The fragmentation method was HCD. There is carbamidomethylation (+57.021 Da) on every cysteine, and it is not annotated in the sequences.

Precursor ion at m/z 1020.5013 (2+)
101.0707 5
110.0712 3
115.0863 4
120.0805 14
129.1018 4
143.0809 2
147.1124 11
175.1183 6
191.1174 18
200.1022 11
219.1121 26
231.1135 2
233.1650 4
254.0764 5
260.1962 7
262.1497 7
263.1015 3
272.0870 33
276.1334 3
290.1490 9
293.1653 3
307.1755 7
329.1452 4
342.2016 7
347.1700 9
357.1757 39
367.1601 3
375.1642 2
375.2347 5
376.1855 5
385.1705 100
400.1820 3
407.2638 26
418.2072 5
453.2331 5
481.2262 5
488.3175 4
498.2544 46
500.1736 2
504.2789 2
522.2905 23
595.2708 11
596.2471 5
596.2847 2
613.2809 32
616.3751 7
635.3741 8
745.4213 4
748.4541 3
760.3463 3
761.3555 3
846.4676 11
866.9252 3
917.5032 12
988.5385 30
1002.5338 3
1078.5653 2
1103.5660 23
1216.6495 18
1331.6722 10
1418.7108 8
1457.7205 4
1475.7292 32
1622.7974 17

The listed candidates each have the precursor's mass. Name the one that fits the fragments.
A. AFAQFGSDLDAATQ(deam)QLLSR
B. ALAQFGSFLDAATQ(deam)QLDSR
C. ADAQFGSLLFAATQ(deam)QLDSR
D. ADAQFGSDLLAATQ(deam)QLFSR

Option A.

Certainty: 0.95
Annotation: y1 (175.1183) | y2 (262.1497) | y3 (375.2347) | y4 (488.3175) | y5 (616.3751) | y6 (745.4213) | y7 (846.4676) | y8 (917.5032) | y9 (988.5385) | y10 (1103.5660) | y11 (1216.6495) | y12 (1331.6722) | y13 (1418.7108) | y14 (1475.7292) | y15 (1622.7974) | b2 (219.1121) | b3 (290.1490) | b4 (418.2072) | y14-H2O (1457.7205) | y16-H2O^2 (866.9252) | a2 (191.1174) | internal FAQ (347.1700) | immonium Q (101.0707) | immonium F (120.0805)